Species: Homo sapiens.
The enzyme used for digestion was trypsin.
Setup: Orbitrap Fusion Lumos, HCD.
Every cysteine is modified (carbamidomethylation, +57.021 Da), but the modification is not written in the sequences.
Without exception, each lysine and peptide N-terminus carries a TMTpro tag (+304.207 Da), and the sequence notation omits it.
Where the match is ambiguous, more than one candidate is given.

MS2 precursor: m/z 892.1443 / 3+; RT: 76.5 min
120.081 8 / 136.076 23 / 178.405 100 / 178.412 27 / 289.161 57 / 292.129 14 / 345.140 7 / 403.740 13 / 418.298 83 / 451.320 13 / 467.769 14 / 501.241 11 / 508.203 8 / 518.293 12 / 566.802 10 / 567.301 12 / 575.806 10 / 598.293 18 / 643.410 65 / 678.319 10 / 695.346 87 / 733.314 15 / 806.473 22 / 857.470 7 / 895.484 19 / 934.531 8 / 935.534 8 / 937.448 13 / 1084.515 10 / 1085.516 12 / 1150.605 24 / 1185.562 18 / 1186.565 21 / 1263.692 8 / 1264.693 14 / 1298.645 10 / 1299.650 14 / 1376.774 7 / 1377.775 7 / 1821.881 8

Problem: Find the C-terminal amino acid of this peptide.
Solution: Arginine (R)

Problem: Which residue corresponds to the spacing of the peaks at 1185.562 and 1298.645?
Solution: That is a gap of 113.083, so it matches leucine or isoleucine (L/I) (residue mass 113.084).

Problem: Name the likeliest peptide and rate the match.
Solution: LPQYQTDLLLTFNQPPPDNR (very strong, 99%)

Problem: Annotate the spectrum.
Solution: Imm-F = 120.081; Imm-Y = 136.076; y2 = 289.161; QY internal = 292.129; QTD internal = 345.140; b1 = 418.298; y4 = 501.241; YQTD internal = 508.203; y5 = 598.293; b3 = 643.410; y6-NH3 = 678.319; y6 = 695.346; PQYQTD internal = 733.314; b4 = 806.473; b5 = 934.531; b5+i = 935.534; y8 = 937.448; y9 = 1084.515; y9+i = 1085.516; b7 = 1150.605; y10 = 1185.562; y10+i = 1186.565; b8 = 1263.692; y11 = 1298.645; y11+i = 1299.650; b9 = 1376.774; b9+i = 1377.775

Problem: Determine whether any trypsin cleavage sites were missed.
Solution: Count: 0.